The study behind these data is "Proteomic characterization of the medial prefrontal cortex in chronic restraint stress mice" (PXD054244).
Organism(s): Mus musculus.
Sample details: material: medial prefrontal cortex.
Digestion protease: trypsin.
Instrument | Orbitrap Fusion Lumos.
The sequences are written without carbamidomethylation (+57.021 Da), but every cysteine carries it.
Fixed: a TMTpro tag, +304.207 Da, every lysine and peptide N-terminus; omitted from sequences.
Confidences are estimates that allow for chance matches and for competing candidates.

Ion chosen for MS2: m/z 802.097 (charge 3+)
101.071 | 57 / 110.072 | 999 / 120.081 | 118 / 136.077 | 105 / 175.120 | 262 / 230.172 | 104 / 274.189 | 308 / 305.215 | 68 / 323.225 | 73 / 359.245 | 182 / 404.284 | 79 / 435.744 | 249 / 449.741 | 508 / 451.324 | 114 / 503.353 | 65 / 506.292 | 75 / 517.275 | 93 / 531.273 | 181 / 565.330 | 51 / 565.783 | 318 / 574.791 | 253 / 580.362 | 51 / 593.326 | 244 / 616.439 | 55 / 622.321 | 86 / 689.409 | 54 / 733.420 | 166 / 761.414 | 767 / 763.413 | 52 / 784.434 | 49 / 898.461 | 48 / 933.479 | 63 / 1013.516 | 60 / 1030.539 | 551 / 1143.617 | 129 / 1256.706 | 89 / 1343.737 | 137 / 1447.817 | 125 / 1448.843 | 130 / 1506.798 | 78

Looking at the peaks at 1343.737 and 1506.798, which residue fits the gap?
Subtraction gives 163.061, which matches the residue mass of tyrosine (Y) (163.063).

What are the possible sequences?
SNSPAHYSLLPSLQMDALR (prob. 0.99)

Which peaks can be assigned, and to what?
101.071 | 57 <Q immonium> / 110.072 | 999 <H immonium> / 120.081 | 118 <unknown> / 136.077 | 105 <Y immonium> / 175.120 | 262 <y1> / 230.172 | 104 <unknown> / 274.189 | 308 <unknown> / 305.215 | 68 <cleaved tag> / 323.225 | 73 <unknown> / 359.245 | 182 <y3> / 404.284 | 79 <unknown> / 435.744 | 249 <unknown> / 449.741 | 508 <b6^2> / 451.324 | 114 <unknown> / 503.353 | 65 <unknown> / 506.292 | 75 <b2> / 517.275 | 93 <unknown> / 531.273 | 181 <b7^2> / 565.330 | 51 <a3> / 565.783 | 318 <b8-H2O^2> / 574.791 | 253 <b8^2> / 580.362 | 51 <unknown> / 593.326 | 244 <b3> / 616.439 | 55 <unknown> / 622.321 | 86 <b9-H2O^2> / 689.409 | 54 <unknown> / 733.420 | 166 <a5> / 761.414 | 767 <b5> / 763.413 | 52 <unknown> / 784.434 | 49 <unknown> / 898.461 | 48 <b6> / 933.479 | 63 <y8> / 1013.516 | 60 <y9-NH3> / 1030.539 | 551 <y9> / 1143.617 | 129 <y10> / 1256.706 | 89 <y11> / 1343.737 | 137 <y12> / 1447.817 | 125 <unknown> / 1448.843 | 130 <unknown> / 1506.798 | 78 <y13>

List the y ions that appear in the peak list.
y1, y3, y8, y9, y10, y11, y12 and y13.

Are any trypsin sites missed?
There are none.